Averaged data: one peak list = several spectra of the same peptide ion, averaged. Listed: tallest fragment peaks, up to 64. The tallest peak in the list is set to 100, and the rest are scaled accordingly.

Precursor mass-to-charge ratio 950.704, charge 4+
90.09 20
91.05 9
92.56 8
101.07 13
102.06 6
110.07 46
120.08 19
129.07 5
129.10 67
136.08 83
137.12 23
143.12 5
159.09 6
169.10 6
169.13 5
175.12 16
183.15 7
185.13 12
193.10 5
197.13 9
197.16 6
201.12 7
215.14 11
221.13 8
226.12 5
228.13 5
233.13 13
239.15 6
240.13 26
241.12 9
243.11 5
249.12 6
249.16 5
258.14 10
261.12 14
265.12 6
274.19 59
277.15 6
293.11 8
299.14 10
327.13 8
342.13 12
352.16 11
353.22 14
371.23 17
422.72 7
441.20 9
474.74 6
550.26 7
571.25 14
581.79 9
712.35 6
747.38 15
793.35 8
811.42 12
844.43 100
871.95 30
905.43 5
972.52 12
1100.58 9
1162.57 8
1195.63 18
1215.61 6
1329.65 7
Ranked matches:
#1 KEIPDEVHVDPYLCTYYYEINN(+0.98)QKPPFNDVR (90%)
#2 KEIPDEVHVDPYLCTYYYEIN(+0.98)NQKPPFNDVR (5%)
The doubt is over which residue is modified.
Mods: deamidation on N22 | Formula: C173H251N41O54S | Explained intensity: 67% | Bond coverage: 14 of 30 | Protein match: Periplasmic oligopeptide-binding protein OppA (oppA, P23843) | Position in protein: 284-314
Fragment annotation (best match): y_1 (175.12); y_2 (274.19); y_6 (747.38); y_7 (844.43); y_7++ (422.72); y_8 (972.52); y_9 (1100.58); y_10 (1215.61); y_11 (1329.65); b_2 (258.14); b_3 (371.23); b_6 (712.35); b_7 (811.42); b_8++ (474.74); b_10 (1162.57); b_10++ (581.79); b_2-H2O (240.13); b_2-NH3 (241.12); b_3-H2O (353.22); internal IN (228.13); internal PY-CO (233.13); internal YL-CO (249.16); internal PY (261.12); internal TY (265.12); internal YL (277.15); internal YE (293.11); internal YY-CO (299.14); internal YY (327.13); internal PDE (342.13); internal HVD (352.16); internal PDEV (441.20); internal PPFND (571.25); immonium Q (101.07); immonium E (102.06); immonium H (110.07); immonium F (120.08); immonium Y (136.08)

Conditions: Derived from Escherichia coli. Fragmentation mode: HCD.